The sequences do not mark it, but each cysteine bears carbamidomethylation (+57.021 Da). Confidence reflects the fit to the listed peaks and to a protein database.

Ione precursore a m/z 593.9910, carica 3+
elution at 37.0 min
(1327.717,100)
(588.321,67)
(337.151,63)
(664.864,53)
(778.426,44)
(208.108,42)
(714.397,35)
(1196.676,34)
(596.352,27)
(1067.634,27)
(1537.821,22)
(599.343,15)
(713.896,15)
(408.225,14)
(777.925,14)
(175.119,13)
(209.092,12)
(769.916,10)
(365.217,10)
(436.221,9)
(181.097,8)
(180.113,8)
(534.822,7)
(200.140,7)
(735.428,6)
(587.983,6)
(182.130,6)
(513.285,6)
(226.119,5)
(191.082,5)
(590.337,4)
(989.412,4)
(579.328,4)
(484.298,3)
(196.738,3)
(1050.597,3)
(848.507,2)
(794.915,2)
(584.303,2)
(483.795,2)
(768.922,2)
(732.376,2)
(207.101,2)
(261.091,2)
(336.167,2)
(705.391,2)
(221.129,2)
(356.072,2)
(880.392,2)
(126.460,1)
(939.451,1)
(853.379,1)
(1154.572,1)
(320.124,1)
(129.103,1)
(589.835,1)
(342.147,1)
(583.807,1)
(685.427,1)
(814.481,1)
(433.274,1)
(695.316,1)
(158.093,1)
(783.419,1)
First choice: QPQVMETTIRPPVQR (0.99)
Mods: none
Elemental formula: C76H130N24O23S
Monoisotopic mass: 1778.9461 Da
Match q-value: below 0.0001
Peak identities:
* 158.093 = y1-NH3
* 175.119 = y1
* 208.108 = b2-H2O
* 209.092 = b2-NH3
* 226.119 = b2
* 261.091 = int(ME)
* 336.167 = b3-H2O
* 337.151 = b3-NH3
* 433.274 = y7²⁺
* 436.221 = b4-NH3
* 483.795 = y8²⁺
* 579.328 = y5-NH3
* 583.807 = b10-H2O²⁺
* 587.983 = p-H2O³⁺
* 589.835 = y10-H2O²⁺
* 596.352 = y5
* 695.316 = b6-H2O
* 713.896 = y12²⁺
* 735.428 = y6-NH3
* 768.922 = y13-H2O²⁺
* 777.925 = y13²⁺
* 794.915 = b14-NH3²⁺
* 848.507 = y7-NH3
* 1050.597 = y9-NH3
* 1067.634 = y9
* 1196.676 = y10
* 1327.717 = y11
* 1537.821 = y13-NH3

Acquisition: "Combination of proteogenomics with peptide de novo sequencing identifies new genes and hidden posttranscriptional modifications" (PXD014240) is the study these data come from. Sample: Sordaria macrospora. Sample conditions: strain: R19027 (wild type); genotype: wild type; genome: PRJNA391581; material: mycelium; time: 7 days; medium: BMM liquid medium; method: trypsin digestion, pH 8. Enzyme: trypsin.